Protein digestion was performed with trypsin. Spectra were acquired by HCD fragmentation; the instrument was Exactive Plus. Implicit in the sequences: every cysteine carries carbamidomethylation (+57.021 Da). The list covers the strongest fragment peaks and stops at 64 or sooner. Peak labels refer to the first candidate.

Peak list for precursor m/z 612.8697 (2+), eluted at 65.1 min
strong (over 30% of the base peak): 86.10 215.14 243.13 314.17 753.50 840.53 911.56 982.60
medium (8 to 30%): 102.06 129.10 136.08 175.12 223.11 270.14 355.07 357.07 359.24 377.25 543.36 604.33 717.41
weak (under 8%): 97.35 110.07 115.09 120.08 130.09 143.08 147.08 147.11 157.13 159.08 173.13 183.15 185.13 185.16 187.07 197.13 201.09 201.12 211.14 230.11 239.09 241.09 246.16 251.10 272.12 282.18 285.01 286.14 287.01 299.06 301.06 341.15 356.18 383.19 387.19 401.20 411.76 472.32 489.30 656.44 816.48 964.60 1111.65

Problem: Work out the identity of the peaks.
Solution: 175.12 (y1 +R), 246.16 (y2 +A), 359.24 (y3 +L), 472.32 (y4 +I), 543.36 (y5 +A), 656.44 (y6 +L), 753.50 (y7 +P), 377.25 (y7^2+), 840.53 (y8 +S), 911.56 (y9 +A), 982.60 (y10 +A), 1111.65 (y11 +E), 243.13 (b2 +LE), 314.17 (b3 +A), 411.76 (y8-H2O^2+), 964.60 (y10-H2O), 215.14 (a2), 115.09 (internal-AA-CO), 143.08 (internal-AA), 157.13 (internal-LA-CO), 159.08 (internal-AS), 183.15 (internal-PL-CO), 185.13 (internal-LA), 201.09 (internal-EA), 211.14 (internal-PL), 230.11 (internal-AAS), 272.12 (internal-EAA), 282.18 (internal-PLA), 86.10 (immonium L/I), 102.06 (immonium E)

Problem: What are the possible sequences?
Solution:
- LEAASPLAILAR (0.99)
Likely also present: SSIVDALSTM(ox)VIDGTLAK, 3+, precursor 612.99. Ions: 147.11 (y1), 489.30 (y5), 604.33 (y6), 717.41 (y7), 816.48 (y8)